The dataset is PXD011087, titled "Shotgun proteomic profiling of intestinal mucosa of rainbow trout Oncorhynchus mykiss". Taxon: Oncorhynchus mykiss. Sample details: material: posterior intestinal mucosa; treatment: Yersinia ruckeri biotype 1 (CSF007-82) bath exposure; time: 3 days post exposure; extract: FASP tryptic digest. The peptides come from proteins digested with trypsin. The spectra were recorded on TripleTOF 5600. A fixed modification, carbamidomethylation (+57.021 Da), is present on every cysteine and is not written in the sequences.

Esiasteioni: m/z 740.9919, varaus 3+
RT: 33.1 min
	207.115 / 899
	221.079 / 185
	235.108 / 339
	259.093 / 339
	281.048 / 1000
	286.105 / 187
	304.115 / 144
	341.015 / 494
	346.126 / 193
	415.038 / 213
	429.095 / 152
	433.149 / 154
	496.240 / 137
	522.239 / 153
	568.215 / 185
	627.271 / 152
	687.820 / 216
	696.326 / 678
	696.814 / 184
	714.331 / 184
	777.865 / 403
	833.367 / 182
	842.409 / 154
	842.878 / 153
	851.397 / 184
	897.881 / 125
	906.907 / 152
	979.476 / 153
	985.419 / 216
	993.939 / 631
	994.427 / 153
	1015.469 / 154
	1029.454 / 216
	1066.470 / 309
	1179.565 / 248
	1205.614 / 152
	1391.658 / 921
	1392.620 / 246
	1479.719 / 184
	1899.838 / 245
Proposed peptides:
1) YASSEEYPDLSQHNNHMAK	confident, 99%
Monoisotopic mass: 2219.9542 Da
Mass error: -0.1 ppm
Intensity explained: 61%
Order not shown by the fragments: P8-D9, S11-Q12, N14-K19
Peaks accounted for:
207.12,a2
235.11,b2
259.09,int. EE
286.11,int. SSE-H2O
304.12,int. SSE
346.13,int. SEE
687.82,y12-NH3++
696.33,y12++
714.33,y6
777.87,y13++
833.37,y14-H2O++
851.40,y7
906.91,y15++
985.42,y17-NH3++
993.94,y17++
1029.45,y18++
1066.47,y9
1179.57,y10
1391.66,y12
1899.84,y16